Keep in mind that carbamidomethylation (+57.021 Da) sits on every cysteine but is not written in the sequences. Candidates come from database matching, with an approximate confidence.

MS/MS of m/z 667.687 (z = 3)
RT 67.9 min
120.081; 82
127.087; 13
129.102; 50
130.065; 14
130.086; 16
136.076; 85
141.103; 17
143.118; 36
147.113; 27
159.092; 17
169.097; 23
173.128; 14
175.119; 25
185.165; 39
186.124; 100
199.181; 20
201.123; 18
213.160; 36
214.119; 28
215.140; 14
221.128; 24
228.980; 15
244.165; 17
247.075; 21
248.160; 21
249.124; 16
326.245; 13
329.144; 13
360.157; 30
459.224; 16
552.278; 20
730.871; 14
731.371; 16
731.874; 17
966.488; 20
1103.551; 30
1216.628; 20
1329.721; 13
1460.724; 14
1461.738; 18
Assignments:
y1: 147.113
y2: 248.160
y9: 966.488
y10: 1103.551
y10++: 552.278
y11: 1216.628
y12: 1329.721
b2: 214.119
b3: 329.144
y1-H2O: 129.102
y1-NH3: 130.086
y4-NH3++: 201.123
a2: 186.124
int LVI: 326.245
int DML: 360.157
int VDML: 459.224
imm Y: 136.076
Best hit: NVDMLVILHDNGVYGLTK
Estimated confidence: highly likely, 90%
Modifications: none; Elemental formula: C89H145N23O27S; Bonds covered: 8 of 17; Precursor neutral mass: 2000.039 Da; Residues the ladder does not order: N1-V2, M4-V6, D10-L16

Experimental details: The sample: organism: Metallosphaera javensis; material: whole cells; treatment: none (host monoculture). Digestion enzyme: trypsin. Spectra were acquired by HCD fragmentation; the instrument was Orbitrap Exploris 480.